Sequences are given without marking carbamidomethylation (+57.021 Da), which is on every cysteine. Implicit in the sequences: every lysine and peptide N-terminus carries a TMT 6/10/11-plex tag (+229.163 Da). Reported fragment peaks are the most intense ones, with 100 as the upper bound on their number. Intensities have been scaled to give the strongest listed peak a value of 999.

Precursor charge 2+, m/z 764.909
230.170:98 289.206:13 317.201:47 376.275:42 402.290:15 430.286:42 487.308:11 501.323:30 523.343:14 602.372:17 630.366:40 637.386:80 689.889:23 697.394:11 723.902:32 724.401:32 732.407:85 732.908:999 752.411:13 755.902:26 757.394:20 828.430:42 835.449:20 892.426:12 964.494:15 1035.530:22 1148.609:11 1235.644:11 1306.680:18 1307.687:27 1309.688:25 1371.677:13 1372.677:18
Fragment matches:
- y1, 376.28
- y2, 523.34
- y3, 637.39
- y4, 752.41
- b1, 317.20
- b2, 430.29
- b3, 501.32
- b4, 630.37
- b6, 892.43
- y5-CH4SO, 835.45
- y6-CH4SO, 964.49
- y7-CH4SO, 1035.53
- y8-CH4SO, 1148.61
- b6-CH4SO, 828.43
- a1, 289.21
- a2, 402.29
- a4, 602.37
- p-CH4SO++, 732.91
- p-H2O++, 755.90
- tag ion, 230.17
Ranking:
1. SLAEM[+15.9949]DNFK	99%
PTMs: oxidation on M5
Calculated mass: 1527.8009 Da
Bonds covered: 8 of 8
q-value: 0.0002
Measured neutral mass: 1527.803 Da
Residues whose order the peaks leave open: none

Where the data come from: Source organism: Oceanidesulfovibrio marinus. Digestion of the proteins employed trypsin. The mass spectrometer used was Q Exactive Plus, with HCD as the fragmentation method.